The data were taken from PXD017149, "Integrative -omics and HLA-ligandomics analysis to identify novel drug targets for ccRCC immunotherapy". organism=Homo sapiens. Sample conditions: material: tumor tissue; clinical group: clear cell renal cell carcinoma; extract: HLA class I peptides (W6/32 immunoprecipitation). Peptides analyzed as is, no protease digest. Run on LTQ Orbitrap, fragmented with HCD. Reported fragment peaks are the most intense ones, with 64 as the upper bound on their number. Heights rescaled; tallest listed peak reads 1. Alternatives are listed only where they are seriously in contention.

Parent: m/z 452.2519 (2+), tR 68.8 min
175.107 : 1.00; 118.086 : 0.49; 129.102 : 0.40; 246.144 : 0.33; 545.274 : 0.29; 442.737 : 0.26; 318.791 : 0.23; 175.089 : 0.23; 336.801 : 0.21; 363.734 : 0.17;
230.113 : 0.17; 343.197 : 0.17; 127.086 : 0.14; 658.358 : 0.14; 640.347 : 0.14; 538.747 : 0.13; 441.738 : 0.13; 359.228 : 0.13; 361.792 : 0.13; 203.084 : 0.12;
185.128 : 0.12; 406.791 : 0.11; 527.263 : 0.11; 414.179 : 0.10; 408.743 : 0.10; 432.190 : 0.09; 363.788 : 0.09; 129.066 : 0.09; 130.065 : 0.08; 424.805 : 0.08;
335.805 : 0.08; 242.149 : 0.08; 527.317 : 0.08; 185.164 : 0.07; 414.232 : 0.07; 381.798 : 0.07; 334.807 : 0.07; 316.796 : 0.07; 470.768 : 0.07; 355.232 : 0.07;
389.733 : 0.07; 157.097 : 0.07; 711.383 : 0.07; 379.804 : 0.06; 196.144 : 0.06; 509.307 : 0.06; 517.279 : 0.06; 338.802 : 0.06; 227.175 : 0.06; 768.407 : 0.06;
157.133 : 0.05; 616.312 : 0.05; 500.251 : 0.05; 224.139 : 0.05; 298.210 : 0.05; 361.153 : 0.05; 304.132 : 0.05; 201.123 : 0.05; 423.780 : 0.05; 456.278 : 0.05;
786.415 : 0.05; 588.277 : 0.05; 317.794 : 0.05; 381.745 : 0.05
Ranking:
- AMTQLLAGV	0.99
Modified residues: none
Calculated monoisotopic mass: 902.4895 Da
Precursor error: -0.3 ppm
Matched intensity: 56%
Backbone bonds with an ion: 7 of 8
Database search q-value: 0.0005
Taxon: Homo sapiens
Measured neutral mass: 902.489 Da
Order not fixed by the main ion series: A1-M2
Labelled peaks:
y1 118.086
AG internal 129.066
y2-H2O 157.097
LA-CO internal 157.133
a2 175.089
y2 175.107
LA internal 185.128
b2 203.084
LL internal 227.175
TQ internal 230.113
QL internal 242.149
y3 246.144
LLA internal 298.210
b3 304.132
TQL internal 343.197
QLL internal 355.232
y4 359.228
MTQ internal 361.153
b4-H2O 414.179
b4 432.190
TQLL internal 456.278
a5 517.279
b5-H2O 527.263
b5 545.274
b6-H2O 640.347
b6 658.358
b7-H2O 711.383
b8-H2O 768.407
b8 786.415